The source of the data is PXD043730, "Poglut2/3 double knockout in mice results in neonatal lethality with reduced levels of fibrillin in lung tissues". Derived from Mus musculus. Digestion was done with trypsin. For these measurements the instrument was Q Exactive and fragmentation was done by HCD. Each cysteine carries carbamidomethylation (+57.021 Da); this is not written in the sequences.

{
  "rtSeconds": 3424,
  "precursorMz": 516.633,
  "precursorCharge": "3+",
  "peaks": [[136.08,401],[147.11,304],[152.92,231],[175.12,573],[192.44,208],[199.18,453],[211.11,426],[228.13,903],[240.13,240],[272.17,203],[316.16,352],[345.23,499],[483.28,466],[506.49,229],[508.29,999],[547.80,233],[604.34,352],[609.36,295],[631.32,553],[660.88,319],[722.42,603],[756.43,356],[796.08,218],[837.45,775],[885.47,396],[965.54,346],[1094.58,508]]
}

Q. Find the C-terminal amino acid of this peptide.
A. R = arginine.

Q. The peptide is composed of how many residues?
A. Its length is 13 residues.

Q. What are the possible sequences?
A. VQIIEKDTLYGLR
Conf.: 99%

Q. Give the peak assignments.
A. 175.12 (y1 +R), 345.23 (y3 +GL), 508.29 (y4 +Y), 722.42 (y6 +TL), 837.45 (y7 +D), 965.54 (y8 +K), 483.28 (y8²⁺), 1094.58 (y9 +E), 547.80 (y9²⁺), 604.34 (y10²⁺ +I), 660.88 (y11²⁺ +I), 228.13 (b2 +VQ), 211.11 (b2-NH3), 136.08 (imm Y)

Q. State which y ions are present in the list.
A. y1, y3, y4, y6, y7, y8, y9, y10 and y11.

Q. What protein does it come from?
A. Immunoglobulin superfamily member 10 (Igsf10, Q3V1M1), residues 117 to 129.